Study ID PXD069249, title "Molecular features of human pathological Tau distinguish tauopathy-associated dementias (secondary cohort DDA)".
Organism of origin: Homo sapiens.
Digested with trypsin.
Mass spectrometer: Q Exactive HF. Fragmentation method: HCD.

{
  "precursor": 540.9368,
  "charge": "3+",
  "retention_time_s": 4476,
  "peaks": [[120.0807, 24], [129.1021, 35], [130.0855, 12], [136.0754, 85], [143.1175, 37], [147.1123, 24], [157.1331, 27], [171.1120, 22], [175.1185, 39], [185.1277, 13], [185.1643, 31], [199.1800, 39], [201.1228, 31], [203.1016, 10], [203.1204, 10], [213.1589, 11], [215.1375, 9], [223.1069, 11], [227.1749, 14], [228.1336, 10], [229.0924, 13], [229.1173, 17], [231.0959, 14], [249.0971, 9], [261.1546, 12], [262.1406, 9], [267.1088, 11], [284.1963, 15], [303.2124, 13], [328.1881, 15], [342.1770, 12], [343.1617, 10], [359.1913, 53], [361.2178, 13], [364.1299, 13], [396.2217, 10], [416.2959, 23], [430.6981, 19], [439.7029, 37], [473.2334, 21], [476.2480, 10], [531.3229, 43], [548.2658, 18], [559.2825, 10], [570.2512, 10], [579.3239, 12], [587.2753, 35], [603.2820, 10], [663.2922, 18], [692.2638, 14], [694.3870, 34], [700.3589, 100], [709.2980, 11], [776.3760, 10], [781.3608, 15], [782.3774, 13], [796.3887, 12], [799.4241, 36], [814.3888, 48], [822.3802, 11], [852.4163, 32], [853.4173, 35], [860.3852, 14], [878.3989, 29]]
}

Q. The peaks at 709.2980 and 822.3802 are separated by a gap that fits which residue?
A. Difference 113.0822, in line with leucine or isoleucine (L/I) (residue mass 113.0841).

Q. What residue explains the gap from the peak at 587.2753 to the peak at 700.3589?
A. It works out to 113.0836, which fits leucine or isoleucine (L/I) (residue mass 113.0841).

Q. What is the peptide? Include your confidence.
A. YSMVGGNLVINNPDK
Assignment confidence: 90%

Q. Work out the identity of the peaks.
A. y1 at 147.1123, y2 at 262.1406, y3 at 359.1913, y4 at 473.2334, y5 at 587.2753, y6 at 700.3589, y7 at 799.4241, b7 at 709.2980, b8 at 822.3802, y1-H2O at 129.1021, y1-NH3 at 130.0855, y5-NH3 at 570.2512, b3-H2O at 364.1299, b7-NH3 at 692.2638, a2 at 223.1069, GGN internal at 229.0924, INN internal at 342.1770, Imm-Y at 136.0754

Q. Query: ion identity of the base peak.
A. The m/z 700.3589 peak is y6, meaning the last 6 residues (INNPDK), charge 1+.

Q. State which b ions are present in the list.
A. b7 and b8.

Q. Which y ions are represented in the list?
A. y1, y2, y3, y4, y5, y6 and y7.

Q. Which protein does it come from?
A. Contactin-1 (CNTN1, Q12860), residues 91 to 105.